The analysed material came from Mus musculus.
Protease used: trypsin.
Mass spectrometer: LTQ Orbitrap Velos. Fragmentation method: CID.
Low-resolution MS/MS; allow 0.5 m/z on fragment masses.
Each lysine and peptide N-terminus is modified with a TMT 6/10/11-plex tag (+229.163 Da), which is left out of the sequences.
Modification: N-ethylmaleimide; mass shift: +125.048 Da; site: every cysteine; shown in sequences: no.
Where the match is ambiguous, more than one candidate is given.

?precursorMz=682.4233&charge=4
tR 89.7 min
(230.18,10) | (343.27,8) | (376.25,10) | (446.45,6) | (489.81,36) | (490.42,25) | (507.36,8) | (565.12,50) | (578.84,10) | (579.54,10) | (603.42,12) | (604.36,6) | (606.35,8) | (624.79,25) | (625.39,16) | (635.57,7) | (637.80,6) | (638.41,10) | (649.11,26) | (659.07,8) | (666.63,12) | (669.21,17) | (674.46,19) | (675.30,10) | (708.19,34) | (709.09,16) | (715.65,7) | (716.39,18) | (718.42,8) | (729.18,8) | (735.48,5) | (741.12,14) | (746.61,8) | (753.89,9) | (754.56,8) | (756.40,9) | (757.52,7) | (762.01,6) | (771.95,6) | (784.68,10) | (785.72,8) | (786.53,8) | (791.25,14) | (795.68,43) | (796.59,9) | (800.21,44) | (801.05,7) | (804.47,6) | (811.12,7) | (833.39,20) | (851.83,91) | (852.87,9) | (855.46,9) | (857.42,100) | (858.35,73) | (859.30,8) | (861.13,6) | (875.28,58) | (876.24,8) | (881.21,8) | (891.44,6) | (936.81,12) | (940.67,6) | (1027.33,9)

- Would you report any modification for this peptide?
  Nope.

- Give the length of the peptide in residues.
  18 residues.

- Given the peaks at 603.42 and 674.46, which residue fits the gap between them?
  Gap 71.04: alanine (A), residue mass 71.04.

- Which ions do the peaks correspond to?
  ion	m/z
b17^3	851.83
b12^2	875.28
b6^2	565.12
y12^2	800.21
y17^3	795.68
y6^2	489.81
b8^2	649.11
b2	490.42
b4	674.46
y10^2	716.39
b3	603.42
b4 iso1	675.30
b10^2	753.89
y14^2	1027.33
y16^3	746.61
b1	343.27
y5	891.44
y5^2	446.45
b3 iso1	604.36

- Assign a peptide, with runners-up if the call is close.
  IFLAPKPAPLLESPFKDR - 99%

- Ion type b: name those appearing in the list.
  b1, b2, b3, b4, b6, b8, b10, b12 and b17.

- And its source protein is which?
  AP-3 complex subunit beta-1 (Ap3b1, Q9Z1T1), residues 598 to 615.

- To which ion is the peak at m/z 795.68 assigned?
  m/z 795.68, ion y17^3, the last 17 residues (FLAPKPAPLLESPFKDR), charge 3+.

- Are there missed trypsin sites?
  Yes, 1; the enzyme did not cut after K16.